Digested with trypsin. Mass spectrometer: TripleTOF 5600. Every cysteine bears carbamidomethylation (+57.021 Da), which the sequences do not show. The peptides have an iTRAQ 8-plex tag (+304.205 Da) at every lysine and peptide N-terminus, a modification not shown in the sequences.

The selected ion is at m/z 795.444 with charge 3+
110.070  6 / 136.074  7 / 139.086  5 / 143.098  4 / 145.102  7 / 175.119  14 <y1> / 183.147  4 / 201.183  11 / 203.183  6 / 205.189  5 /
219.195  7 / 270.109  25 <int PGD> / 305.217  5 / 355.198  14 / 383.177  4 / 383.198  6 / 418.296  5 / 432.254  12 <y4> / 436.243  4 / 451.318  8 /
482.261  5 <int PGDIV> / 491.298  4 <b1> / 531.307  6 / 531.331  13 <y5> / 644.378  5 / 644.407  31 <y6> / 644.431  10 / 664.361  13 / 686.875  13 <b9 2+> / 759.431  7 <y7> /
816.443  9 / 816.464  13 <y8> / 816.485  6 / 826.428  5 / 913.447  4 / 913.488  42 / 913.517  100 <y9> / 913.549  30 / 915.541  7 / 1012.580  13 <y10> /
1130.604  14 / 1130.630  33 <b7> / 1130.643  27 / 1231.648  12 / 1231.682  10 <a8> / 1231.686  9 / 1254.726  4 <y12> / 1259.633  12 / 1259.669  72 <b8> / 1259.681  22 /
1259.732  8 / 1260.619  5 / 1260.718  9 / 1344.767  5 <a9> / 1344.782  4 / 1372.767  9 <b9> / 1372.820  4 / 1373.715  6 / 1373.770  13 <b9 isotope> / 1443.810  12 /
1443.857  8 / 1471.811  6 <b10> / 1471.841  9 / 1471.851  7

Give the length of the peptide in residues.
19 residues in total.

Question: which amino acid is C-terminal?
R = arginine.

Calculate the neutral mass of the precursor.
2383.310 Da, where the mass equals 3 times (m/z − 1.00728).

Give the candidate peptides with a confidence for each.
WRPIASDEIVPGDIVSIGR
Certainty: high

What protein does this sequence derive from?
ATPase 13A1 (ATP13A1, A0ABI8AR78), residues 309 to 327.

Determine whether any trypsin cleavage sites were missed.
No missed cleavages.

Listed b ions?
b1, b7, b8, b9 and b10.